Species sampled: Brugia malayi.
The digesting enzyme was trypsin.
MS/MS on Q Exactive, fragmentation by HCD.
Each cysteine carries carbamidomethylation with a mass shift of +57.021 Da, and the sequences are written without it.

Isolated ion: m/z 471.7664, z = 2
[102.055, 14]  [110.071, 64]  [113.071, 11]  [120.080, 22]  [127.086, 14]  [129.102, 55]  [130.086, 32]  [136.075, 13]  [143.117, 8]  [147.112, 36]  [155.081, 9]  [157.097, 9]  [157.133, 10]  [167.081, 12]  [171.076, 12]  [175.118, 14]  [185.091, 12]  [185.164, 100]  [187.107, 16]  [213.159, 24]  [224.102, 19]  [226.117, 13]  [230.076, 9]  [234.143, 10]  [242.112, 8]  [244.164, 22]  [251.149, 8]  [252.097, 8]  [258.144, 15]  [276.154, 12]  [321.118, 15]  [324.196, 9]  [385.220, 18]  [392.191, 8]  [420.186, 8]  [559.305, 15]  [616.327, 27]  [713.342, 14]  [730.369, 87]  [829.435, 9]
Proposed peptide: LVNGPSVEK
Est. probability: 99%
Modifications: none
Intensity explained: 66%
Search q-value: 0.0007
Source protein: BMA-HRP-2, isoform a (Bma-hrp-2, A0A0I9NB42)
Neutral mass: 941.518 Da
Order not fixed by the main ion series: P5-V7
Fragment matches:
  102.06 imm E
  127.09 int. GP-CO
  129.10 y1-H2O+
  130.09 y1-NH3+
  147.11 y1+
  155.08 int. GP
  157.10 int. PS-CO
  167.08 int. PS-H2O
  185.09 int. PS
  185.16 a2+
  187.11 int. SV
  213.16 b2+
  224.10 int. GPS-H2O
  242.11 int. GPS
  258.14 y2-H2O+
  276.15 y2+
  559.31 y5+
  616.33 y6+
  713.34 y7-NH3+
  730.37 y7+
  829.44 y8+